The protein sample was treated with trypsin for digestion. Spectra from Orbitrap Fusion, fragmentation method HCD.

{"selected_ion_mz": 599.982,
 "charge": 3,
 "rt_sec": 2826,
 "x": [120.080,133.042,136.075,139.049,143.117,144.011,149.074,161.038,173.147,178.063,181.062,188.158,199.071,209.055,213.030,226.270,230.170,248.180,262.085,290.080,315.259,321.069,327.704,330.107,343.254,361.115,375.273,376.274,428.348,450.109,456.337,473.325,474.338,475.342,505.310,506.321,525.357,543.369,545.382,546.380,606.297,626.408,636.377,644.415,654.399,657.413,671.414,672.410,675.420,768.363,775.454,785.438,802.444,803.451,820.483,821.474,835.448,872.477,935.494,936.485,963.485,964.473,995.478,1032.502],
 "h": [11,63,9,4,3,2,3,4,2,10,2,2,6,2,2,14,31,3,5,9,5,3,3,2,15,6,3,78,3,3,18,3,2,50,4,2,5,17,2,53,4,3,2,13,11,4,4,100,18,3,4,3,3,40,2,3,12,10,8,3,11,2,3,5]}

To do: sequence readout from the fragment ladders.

Given a precursor m/z of 599.982 and a charge of 3+, the neutral mass equals 1796.924 Da.

y ions, from the C-terminus, starting at water plus a proton (19.018):
y1 376.274: +357.256 = K(+229.16)
y2 475.342: +99.068 = V
y3 546.380: +71.038 = A
y4 675.420: +129.040 = E
y5 835.448: +160.028 = C(+57.02)
y6 995.478: +160.030 = C(+57.02)
The gap from the last y ion to the whole peptide (MH+) is 802.45, which corresponds to a gap that this step does not resolve

b ladder as read from the N-terminus, with a proton (1.007) as the base:
b1 343.254: +342.247 = L/I with the terminal +229.16
b2 456.337: +113.083 = L/I
b3 543.369: +87.032 = S
b4 672.410: +129.041 = E
b5 803.451: +131.041 = M
b6 963.485: +160.034 = C(+57.02)

Assigned peptide [+229.1629]-LISEMC[+57.0215]C[+57.0215]EAVK[+229.1629], theoretical mass 1796.924 Da. Note that the steps do not separate L from I.

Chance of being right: 99%
Peak identities:
m/z 133.042: Imm-C(cam)
m/z 230.170: intact tag
m/z 262.085: int. C[+57.0215]E-CO
m/z 290.080: int. C[+57.0215]E
m/z 315.259: a1
m/z 321.069: int. C[+57.0215]C[+57.0215]
m/z 343.254: b1
m/z 361.115: int. C[+57.0215]EA
m/z 376.274: y1
m/z 450.109: int. C[+57.0215]C[+57.0215]E
m/z 456.337: b2
m/z 475.342: y2
m/z 525.357: b3-H2O
m/z 543.369: b3
m/z 546.380: y3
m/z 644.415: a4
m/z 654.399: b4-H2O
m/z 657.413: y4-H2O
m/z 672.410: b4
m/z 675.420: y4
m/z 775.454: a5
m/z 785.438: b5-H2O
m/z 803.451: b5
m/z 835.448: y5
m/z 963.485: b6
m/z 995.478: y6